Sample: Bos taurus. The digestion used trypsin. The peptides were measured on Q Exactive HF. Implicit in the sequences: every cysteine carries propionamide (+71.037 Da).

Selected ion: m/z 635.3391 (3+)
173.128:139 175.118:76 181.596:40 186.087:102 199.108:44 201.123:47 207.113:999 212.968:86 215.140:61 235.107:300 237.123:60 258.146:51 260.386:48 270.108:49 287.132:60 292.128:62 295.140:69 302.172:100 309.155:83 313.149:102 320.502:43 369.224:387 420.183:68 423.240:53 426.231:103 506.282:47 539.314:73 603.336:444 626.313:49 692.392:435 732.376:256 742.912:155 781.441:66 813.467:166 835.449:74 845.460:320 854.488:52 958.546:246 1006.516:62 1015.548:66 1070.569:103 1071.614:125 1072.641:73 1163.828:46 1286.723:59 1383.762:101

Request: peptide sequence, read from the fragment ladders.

The precursor at m/z 635.3391, charge 3+, has a neutral mass of 1902.995 Da.

y ladder from the C-terminus, baseline water + proton = 19.018:
y1 175.118: +156.100 = R
y3 369.224: +194.106 = a mass that would fit P + P
y4 506.282: +137.058 = H
y5 603.336: +97.054 = P
y6 732.376: +129.040 = E
y7 845.460: +113.084 = L/I
y8 958.546: +113.086 = L/I
y9 1071.614: +113.068 = L/I
y11 1286.723: +215.109 = a gap (could be K + S, or N + T, or Q + S, in either order)
y12 1383.762: +97.039 = P
From the last y ion to the whole peptide (MH+): 520.24 = an open gap

b ions in order from the N-terminus, measured from a proton (1.007):
b2 235.107: +234.100 = a gap (could be A + Y, or F + S, or H + P, in either order)
b3 292.128: +57.021 = G
b4 420.183: +128.055 = Q

Given the precursor mass, the b ion at 420.183 and the y ion at 1383.762 break bonds that are 101.07 apart: T

These singly charged ions give only part of the sequence: [234.100 Da]GQTP[215.109 Da]LLLEPH[194.106 Da]R. Leu and Ile weigh the same, so both are written L.

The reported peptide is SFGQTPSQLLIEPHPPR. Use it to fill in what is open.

234.100 Da is SF, whose residues add up to 234.100.
215.109 Da is SQ, whose residues add up to 215.091.
194.106 Da is PP, whose residues add up to 194.106.
The whole peptide comes to 1902.995 Da, against 1902.995 measured.

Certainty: confident
Fragment ions:
- 175.12: y1+
- 186.09: int GQ
- 199.11: int TP
- 207.11: a2+
- 235.11: b2+
- 287.13: int GQT
- 292.13: b3+
- 295.14: int PSQ-H2O
- 302.17: y5++
- 313.15: int PSQ
- 369.22: y3+
- 420.18: b4+
- 423.24: y7++
- 426.23: int PSQL
- 506.28: y4+
- 539.31: int PSQLL
- 603.34: y5+
- 692.39: y12++
- 732.38: y6+
- 742.91: y13++
- 835.45: y15++
- 845.46: y7+
- 958.55: y8+
- 1071.61: y9+
- 1286.72: y11+
- 1383.76: y12+